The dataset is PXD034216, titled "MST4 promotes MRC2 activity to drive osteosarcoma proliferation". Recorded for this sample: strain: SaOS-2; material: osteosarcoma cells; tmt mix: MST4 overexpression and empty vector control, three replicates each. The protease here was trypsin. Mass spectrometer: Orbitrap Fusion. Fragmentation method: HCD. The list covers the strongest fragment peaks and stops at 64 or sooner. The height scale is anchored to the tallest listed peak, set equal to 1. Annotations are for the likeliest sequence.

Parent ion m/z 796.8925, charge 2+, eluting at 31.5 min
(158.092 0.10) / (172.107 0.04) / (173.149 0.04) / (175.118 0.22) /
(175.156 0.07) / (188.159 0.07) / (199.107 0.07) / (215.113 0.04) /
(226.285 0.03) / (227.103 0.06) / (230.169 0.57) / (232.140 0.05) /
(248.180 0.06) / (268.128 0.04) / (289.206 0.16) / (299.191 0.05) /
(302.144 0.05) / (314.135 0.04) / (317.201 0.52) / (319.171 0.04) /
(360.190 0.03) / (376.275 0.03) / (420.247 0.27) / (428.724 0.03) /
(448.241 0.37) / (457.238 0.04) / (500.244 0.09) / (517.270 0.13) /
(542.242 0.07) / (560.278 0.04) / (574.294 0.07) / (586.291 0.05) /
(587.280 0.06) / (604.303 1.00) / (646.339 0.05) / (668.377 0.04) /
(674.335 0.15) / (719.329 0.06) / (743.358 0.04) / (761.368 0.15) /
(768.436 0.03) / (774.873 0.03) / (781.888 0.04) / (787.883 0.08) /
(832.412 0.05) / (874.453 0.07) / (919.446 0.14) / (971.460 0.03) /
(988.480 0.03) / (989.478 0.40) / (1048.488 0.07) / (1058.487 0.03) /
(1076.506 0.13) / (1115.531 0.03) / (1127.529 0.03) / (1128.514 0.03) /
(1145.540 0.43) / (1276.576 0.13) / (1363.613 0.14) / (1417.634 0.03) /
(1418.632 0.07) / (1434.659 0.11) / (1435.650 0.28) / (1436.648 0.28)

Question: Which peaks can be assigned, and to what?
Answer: y6 at 604.303, whole tag at 230.169, b1 at 317.201, y11 at 1145.540, b7 at 989.478, b2 at 448.241, a2 at 420.247, y1 at 175.118, a1 at 289.206, b5 at 761.368, b4 at 674.335, y9 at 919.446, y12 at 1276.576, b8 at 1076.506, y5 at 517.270, y1-NH3 at 158.092, y5-NH3 at 500.244, prec-H2O^2 at 787.883, y10 at 1048.488, PESLD internal at 542.242, PT internal at 199.107, b6 at 874.453, y6-NH3 at 587.280, y7 at 719.329, PE internal at 227.103, y6-H2O at 586.291, y3-NH3 at 302.144, a4 at 646.339, y2 at 232.140, y8 at 832.412, PES internal at 314.135, y2-NH3 at 215.113, b5-H2O at 743.358, y3 at 319.171, y11-NH3 at 1128.514, y11-H2O at 1127.529, b7-H2O at 971.460

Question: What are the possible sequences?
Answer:
* (+229.16)-SMPESLDSPTSGR [0.99]

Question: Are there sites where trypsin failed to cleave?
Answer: Missed cleavages: none.